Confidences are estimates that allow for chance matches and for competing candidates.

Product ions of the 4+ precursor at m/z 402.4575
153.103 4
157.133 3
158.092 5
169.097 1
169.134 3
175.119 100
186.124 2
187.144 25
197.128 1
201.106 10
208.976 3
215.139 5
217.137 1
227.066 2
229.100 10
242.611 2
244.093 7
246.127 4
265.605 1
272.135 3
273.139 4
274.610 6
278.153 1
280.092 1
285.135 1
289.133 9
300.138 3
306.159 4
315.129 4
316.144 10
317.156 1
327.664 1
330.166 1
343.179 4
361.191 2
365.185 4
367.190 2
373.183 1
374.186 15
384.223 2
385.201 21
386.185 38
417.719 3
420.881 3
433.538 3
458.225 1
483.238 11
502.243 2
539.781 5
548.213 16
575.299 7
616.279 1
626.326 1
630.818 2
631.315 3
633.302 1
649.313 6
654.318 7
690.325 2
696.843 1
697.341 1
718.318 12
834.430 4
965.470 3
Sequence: TLDQAIMK[Carbamidomethyl]FHSMK
ID confidence: 90%
Calculated mass: 1605.8007 Da
Mass error: +0.1 ppm
Bond coverage: 10 of 12
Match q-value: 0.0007
Source protein: DNA repair protein RAD50 (RAD50, Q92878)
Position in protein: 1127-1139
Species: Homo sapiens
Measured neutral mass: 1605.801 Da
Order taken from the database: T1-L2, M12-K13
Matched peaks:
187.144  a2
197.128  b2-H2O
215.139  b2
278.153  y2
330.166  b3
365.185  y3
417.719  y6^2
458.225  b4
483.238  y7^2
502.243  y4
539.781  y8^2
575.299  y9^2
630.818  y10-NH3^2
631.315  y10-NH3^2 M+1
649.313  y5
696.843  y11^2
697.341  y11^2 M+1
834.430  y6
965.470  y7

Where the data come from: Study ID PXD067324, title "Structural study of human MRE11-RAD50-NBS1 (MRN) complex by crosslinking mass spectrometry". Sampled organism(s): Homo sapiens. Recorded for this sample: material: purified recombinant MRN complex with ATM and DNA; strain: Expi293F (expression host); treatment: BS3 crosslinking with 80 bp dsDNA, ATP and ATM; extract: in-gel trypsin digest. The protease here was trypsin. MS instrument: Orbitrap Exploris 480. The peak lists were processed by MaxQuant, which moves fragments of known charge to their 1+ m/z.